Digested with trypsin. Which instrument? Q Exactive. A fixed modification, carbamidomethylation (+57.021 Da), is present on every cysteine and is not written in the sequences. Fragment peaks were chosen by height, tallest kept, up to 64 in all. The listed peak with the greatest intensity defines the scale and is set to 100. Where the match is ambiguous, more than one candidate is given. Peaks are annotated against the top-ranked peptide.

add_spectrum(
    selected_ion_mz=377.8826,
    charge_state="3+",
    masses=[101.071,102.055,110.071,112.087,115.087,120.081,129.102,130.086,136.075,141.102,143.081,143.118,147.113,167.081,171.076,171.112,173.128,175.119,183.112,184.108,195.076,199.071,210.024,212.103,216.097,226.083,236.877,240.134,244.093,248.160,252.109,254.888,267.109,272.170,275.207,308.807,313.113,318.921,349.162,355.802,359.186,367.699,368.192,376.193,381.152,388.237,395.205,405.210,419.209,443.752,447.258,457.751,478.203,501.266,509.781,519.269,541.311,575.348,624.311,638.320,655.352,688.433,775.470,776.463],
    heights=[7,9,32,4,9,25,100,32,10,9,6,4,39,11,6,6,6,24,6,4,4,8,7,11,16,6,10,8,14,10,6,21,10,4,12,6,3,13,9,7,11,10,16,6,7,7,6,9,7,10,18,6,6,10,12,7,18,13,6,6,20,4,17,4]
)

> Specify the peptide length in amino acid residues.
It contains 10 residues.

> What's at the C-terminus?
It is lysine (K).

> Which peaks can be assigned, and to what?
[(147.113, "y1"), (248.160, "y2"), (447.258, "y4"), (575.348, "y5"), (688.433, "y6"), (775.470, "y7"), (388.237, "y7 2+"), (509.781, "y9 2+"), (129.102, "y1-H2O"), (130.086, "y1-NH3"), (359.186, "y3-NH3"), (443.752, "y8-H2O 2+"), (501.266, "y9-NH3 2+"), (101.071, "Q immonium"), (102.055, "E immonium")]

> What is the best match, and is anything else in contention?
INESIKAQTK
Chance of being right: 99%

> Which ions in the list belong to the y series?
y1, y2, y4, y5, y6, y7 and y9.